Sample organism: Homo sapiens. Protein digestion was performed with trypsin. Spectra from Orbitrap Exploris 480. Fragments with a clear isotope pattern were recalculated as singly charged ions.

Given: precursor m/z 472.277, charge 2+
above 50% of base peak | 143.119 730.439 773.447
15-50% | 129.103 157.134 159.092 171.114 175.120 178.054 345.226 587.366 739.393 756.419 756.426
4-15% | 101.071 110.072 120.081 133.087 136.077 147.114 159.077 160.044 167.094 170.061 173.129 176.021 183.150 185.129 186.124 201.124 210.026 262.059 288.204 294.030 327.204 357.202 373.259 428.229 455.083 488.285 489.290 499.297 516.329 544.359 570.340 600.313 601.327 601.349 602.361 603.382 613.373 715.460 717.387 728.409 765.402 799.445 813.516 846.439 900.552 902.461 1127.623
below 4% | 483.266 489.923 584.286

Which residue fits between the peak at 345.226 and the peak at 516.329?
The match is lysine (K) with carbamylation: gap 171.103, residue mass 171.101.

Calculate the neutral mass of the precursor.
Computed: 942.539 Da. Method: (m/z − 1.00728) × 2.

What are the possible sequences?
AVWAK(+43.01)GIR
ID confidence: 0.90
Alternative assignments: none in contention

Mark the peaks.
[(143.119, "a2"), (159.092, "immonium W"), (171.114, "b2"), (175.120, "y1"), (288.204, "y2"), (345.226, "y3"), (428.229, "b4"), (499.297, "y4-17"), (516.329, "y4"), (570.340, "y5-17"), (587.366, "y5"), (756.419, "y6-17"), (773.447, "y6")]

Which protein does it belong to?
Large ribosomal subunit protein eL31 (RPL31, P62899), residues 71 to 78.

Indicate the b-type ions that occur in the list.
b2 and b4.

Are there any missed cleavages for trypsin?
Count: 0.